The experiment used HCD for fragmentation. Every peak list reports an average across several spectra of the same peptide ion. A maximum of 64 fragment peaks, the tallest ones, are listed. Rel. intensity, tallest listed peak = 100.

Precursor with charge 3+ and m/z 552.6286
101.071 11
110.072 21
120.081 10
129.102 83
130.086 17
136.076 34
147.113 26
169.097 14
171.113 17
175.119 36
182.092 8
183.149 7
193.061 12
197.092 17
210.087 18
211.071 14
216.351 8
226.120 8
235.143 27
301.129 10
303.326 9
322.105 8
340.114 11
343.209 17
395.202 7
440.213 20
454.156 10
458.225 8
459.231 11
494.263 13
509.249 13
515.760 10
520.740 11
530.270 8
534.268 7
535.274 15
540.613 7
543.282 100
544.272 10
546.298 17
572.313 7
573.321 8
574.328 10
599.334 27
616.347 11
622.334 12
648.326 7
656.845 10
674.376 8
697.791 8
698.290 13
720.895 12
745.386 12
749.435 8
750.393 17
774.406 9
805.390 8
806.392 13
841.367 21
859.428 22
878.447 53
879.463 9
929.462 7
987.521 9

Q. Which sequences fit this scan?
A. AT[+43.0058]KDPIKNEANNGLK
Estimated confidence: 0.99
Other possibilities: none in contention

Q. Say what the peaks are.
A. y1-H2O 129.102 | y1-NH3 130.086 | y1 147.113 | y9++ 494.263 | y11++ 599.334 | y6 616.347 | y12-NH3++ 648.326 | y12++ 656.845 | y13++ 720.895 | y7 745.386 | y8 859.428 | y9 987.521

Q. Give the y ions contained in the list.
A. y1, y6, y7, y8, y9, y11, y12 and y13.